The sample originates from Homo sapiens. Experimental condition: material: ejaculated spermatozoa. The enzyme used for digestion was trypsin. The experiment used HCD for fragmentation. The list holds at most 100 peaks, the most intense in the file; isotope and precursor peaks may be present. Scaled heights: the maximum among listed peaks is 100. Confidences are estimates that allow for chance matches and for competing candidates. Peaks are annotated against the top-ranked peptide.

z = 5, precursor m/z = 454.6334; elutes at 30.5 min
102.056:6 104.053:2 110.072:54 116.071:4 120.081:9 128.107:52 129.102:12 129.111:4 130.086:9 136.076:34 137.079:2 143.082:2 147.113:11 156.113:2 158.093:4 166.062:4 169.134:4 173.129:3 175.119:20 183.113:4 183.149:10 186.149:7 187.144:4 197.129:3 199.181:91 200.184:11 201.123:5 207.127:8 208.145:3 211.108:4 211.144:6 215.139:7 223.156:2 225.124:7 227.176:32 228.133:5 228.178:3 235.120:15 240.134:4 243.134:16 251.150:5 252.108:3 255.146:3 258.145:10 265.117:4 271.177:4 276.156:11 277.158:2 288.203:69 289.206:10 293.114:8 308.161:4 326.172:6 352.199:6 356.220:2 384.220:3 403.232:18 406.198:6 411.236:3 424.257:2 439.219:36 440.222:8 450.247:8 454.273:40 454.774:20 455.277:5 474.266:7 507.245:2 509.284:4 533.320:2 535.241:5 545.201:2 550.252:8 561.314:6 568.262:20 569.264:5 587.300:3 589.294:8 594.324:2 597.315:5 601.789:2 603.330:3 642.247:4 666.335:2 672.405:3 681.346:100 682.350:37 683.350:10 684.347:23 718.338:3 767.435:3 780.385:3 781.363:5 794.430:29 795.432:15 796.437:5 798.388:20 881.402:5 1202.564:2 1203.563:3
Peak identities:
- 175.12: y1 +R
- 288.20: y2 +L
- 403.23: y3 +D
- 474.27: y4 +A
- 589.29: y5 +D
- 718.34: y6 +E
- 881.40: y7 +Y
- 243.13: b2 +(ac)-LS
- 594.32: b5 +TLH
- 158.09: y1-NH3
- 271.18: y2-NH3
- 225.12: b2-H2O
- 326.17: b3-H2O
- 128.11: a1
- 215.14: a2
- 352.20: internal-TLH
- 424.26: internal-PIVN
- 535.24: internal-HPHY
- 545.20: internal-HYED
- 561.31: internal-PIVNH
- 642.25: internal-PHYED
- 102.06: imm(E)
- 110.07: imm(H)
- 136.08: imm(Y)
- 129.11: a1 iso1
- 137.08: imm(Y) iso1
- 289.21: y2 iso1
Possible identities:
#1 (ac)-LSTLHPIVNHPHYEDADLR: high
Modified residues: acetylation on the N-terminus
Monoisotopic mass: 2268.1287 Da
Measured neutral mass: 2268.131 Da
Stretches of unproven order: L1-S2, T3-H5, P6-H12